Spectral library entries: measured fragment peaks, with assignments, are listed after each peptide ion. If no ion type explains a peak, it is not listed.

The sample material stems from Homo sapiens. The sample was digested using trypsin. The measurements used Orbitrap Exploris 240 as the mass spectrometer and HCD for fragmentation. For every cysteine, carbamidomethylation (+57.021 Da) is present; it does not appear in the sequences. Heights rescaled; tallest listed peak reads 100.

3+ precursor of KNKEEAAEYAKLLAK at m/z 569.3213
• 102.055 : 15% [imm. E]
• 129.102 : 100% [y1-H2O]
• 130.086 : 22% [y1-NH3]
• 136.076 : 32% [imm. Y]
• 143.081 : 8% [int. AA]
• 147.113 : 29% [y1]
• 173.091 : 5% [int. EA-CO]
• 200.139 : 7% [y2-H2O]
• 201.087 : 5% [int. EA]
• 218.149 : 19% [y2]
• 226.118 : 11% [b2-NH3]
• 243.145 : 8% [b2]
• 313.225 : 6% [y3-H2O]
• 331.234 : 13% [y3]
• 350.684 : 5% [b6 2+]
• 403.759 : 10% [y7 2+]
• 444.317 : 8% [y4]
• 459.275 : 10% [y8-H2O 2+]
• 563.317 : 8% [p-H2O 3+]
• 572.411 : 13% [y5]
• 629.328 : 6% [b5]
• 643.450 : 19% [y6]
• 771.396 : 5% [b7]
• 780.923 : 9% [y14-NH3 2+]
• 789.433 : 15% [y14 2+]
• 806.509 : 16% [y7]
• 900.439 : 11% [b8]
• 935.556 : 9% [y8]
ID confidence: 0.99

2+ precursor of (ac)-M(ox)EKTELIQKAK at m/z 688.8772
• 101.071 : 10% [imm. Q]
• 102.055 : 5% [imm. E]
• 129.102 : 100% [y1-H2O]
• 130.086 : 6% [y1-NH3]
• 147.113 : 14% [y1]
• 190.053 : 30% [b1]
• 200.139 : 9% [y2-H2O]
• 218.150 : 22% [y2]
• 344.182 : 7% [int. TEL]
• 346.244 : 19% [y3]
• 456.293 : 6% [y4-H2O]
• 457.268 : 9% [int. TELI]
• 474.303 : 11% [y4]
• 529.831 : 13% [y9 2+]
• 585.349 : 10% [y10-H2O 2+]
• 587.383 : 12% [y5]
• 594.356 : 5% [y10 2+]
• 594.852 : 5% [y10 2+ isotope]
• 615.823 : 9% [b10 2+]
• 656.877 : 67% [p-CH4SO 2+]
• 679.866 : 6% [p-H2O 2+]
• 680.370 : 8% [p-H2O 2+ isotope]
• 700.471 : 7% [y6]
• 790.363 : 9% [b6]
• 829.512 : 13% [y7]
• 903.444 : 8% [b7]
• 930.562 : 34% [y8]
ID confidence: 0.99